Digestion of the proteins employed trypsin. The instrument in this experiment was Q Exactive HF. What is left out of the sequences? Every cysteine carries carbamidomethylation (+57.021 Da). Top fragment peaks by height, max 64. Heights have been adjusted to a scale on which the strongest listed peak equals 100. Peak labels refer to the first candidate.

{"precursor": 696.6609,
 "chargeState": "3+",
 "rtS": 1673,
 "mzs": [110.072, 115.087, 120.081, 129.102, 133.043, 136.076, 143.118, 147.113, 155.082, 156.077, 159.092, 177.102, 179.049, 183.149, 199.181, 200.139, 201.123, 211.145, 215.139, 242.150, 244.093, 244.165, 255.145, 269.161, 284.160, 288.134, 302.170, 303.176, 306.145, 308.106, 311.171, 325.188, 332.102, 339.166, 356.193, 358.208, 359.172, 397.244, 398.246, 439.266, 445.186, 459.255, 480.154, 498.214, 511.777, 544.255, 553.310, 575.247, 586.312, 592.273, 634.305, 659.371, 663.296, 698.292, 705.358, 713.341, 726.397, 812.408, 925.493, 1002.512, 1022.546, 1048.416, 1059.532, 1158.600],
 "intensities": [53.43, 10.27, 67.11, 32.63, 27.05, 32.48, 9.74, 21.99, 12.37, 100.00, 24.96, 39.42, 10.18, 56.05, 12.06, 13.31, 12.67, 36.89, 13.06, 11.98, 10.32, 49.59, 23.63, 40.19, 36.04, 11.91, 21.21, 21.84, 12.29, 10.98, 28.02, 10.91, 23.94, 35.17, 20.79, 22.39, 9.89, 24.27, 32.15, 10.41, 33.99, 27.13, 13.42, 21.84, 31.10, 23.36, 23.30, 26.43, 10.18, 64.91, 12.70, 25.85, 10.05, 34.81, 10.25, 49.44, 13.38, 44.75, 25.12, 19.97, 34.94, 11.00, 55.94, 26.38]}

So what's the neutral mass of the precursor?
Multiplying (m/z − 1.00728) by 3 gives a neutral mass of 2086.961 Da.

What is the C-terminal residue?
H = histidine.

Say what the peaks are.
156.077 is y1 | 269.161 is y2 | 439.266 is y4 | 553.310 is y5 | 713.341 is y6 | 812.408 is y7 | 925.493 is y8 | 1022.546 is y9 | 511.777 is y9^2+ | 356.193 is b4 | 663.296 is b6 | 339.166 is b4-17 | 498.214 is b5-18 | 1048.416 is b11-18 | 332.102 is int(CNG) | 397.244 is int(SPLV) | 445.186 is int(CNGL) | 480.154 is int(CFGD) | 110.072 is Imm-H | 120.081 is Imm-F | 133.043 is Imm-C(cam)

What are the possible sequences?
- QAGVCFGDSGSPLVCNGLIH (99%)

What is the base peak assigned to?
The signal at m/z 156.077 corresponds to y1, namely the last residue (H), charge 1+.

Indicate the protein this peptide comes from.
Neutrophil elastase (ELANE, P08246), residues 194 to 213.

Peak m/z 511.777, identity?
m/z: 511.777 | Ion: y9^2+ | Description: the last 9 residues (PLVCNGLIH), charge 2+

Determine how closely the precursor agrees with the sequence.
Compared with the calculated m/z (696.6594), the error amounts to +2.1 ppm.